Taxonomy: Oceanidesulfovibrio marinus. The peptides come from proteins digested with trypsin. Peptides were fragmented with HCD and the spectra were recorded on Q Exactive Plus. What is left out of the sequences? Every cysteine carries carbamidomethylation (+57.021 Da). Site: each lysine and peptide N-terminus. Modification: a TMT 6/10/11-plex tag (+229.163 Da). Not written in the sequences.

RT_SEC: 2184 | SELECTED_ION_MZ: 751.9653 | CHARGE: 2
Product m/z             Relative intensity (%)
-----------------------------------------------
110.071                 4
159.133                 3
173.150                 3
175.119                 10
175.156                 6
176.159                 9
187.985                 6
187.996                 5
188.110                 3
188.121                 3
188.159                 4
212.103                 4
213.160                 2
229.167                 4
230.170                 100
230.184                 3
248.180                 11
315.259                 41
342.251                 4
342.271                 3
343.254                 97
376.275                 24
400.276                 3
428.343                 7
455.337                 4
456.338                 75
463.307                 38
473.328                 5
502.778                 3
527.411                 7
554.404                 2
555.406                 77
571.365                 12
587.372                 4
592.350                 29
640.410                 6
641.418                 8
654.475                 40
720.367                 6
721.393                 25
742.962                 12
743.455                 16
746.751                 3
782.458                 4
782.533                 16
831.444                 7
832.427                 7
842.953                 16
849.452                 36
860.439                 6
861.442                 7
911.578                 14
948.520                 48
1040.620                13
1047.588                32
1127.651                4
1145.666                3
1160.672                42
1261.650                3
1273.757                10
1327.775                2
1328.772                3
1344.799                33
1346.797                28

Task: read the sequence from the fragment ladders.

A neutral mass of 1501.916 Da follows from the precursor at m/z 751.9653 with charge 2+.

y series, read from the C-terminus, beginning at water plus a proton (19.018):
y1 376.275: +357.257 = K(+229.16)
y2 463.307: +87.032 = S
y3 592.350: +129.043 = E
y4 721.393: +129.043 = E
y5 849.452: +128.059 = Q
y6 948.520: +99.068 = V
y7 1047.588: +99.068 = V
y8 1160.672: +113.084 = L/I
Spacing between the final y ion and MH+: 342.25 = L/I with the terminal +229.16

b series, read from the N-terminus, starting from a proton (1.007):
b1 343.254: +342.247 = L/I with the terminal +229.16
b2 456.338: +113.084 = L/I
b3 555.406: +99.068 = V
b4 654.475: +99.069 = V
b5 782.533: +128.058 = Q
b6 911.578: +129.045 = E
b7 1040.620: +129.042 = E
b8 1127.651: +87.031 = S
Last b ion to MH+ minus water: 357.26 = K(+229.16)

Peptide matched to the spectrum: ILVVQEESK, computed mass 1501.912 Da. Note that the steps do not separate L from I.

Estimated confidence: confident
Peak annotations: 213.160 = int(LV), 230.170 = intact tag, 315.259 = a1+, 343.254 = b1+, 376.275 = y1+, 428.343 = a2+, 456.338 = b2+, 463.307 = y2+, 527.411 = a3+, 555.406 = b3+, 592.350 = y3+, 654.475 = b4+, 721.393 = y4+, 742.962 = parent-H2O++, 743.455 = parent-NH3++, 782.533 = b5+, 831.444 = y5-H2O+, 832.427 = y5-NH3+, 849.452 = y5+, 911.578 = b6+, 948.520 = y6+, 1040.620 = b7+, 1047.588 = y7+, 1127.651 = b8+, 1160.672 = y8+